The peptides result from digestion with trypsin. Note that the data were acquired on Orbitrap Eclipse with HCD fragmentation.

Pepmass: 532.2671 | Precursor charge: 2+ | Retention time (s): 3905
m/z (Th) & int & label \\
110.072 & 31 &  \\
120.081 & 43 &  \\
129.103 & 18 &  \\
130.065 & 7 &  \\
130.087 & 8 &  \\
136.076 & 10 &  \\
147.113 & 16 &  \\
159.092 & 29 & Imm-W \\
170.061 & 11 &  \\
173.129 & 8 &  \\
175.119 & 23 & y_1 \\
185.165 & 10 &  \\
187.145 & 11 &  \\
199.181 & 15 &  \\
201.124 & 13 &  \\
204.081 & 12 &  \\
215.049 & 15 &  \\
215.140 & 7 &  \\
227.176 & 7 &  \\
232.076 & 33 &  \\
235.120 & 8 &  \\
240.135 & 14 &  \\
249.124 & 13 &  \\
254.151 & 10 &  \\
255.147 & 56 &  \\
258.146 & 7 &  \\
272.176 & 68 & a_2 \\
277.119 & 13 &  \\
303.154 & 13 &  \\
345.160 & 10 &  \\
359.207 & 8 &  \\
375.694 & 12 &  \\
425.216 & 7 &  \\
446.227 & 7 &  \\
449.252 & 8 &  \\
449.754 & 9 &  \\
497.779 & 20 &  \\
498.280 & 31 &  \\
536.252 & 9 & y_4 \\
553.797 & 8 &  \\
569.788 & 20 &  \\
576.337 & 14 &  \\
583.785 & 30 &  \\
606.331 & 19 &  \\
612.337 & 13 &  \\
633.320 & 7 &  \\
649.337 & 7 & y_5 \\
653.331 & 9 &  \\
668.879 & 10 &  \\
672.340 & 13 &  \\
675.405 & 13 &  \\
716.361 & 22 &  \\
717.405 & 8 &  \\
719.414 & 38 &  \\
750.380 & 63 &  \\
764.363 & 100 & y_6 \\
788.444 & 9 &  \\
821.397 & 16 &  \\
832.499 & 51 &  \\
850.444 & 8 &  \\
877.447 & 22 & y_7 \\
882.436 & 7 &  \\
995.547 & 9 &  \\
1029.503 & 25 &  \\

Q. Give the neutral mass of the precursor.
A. 1062.520 Da. Working: subtract the proton mass 1.00728 from the m/z, then multiply by 2.

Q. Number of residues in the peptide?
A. 8 amino acid residues.

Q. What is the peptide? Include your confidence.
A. WIS(fo)IMTER [90%]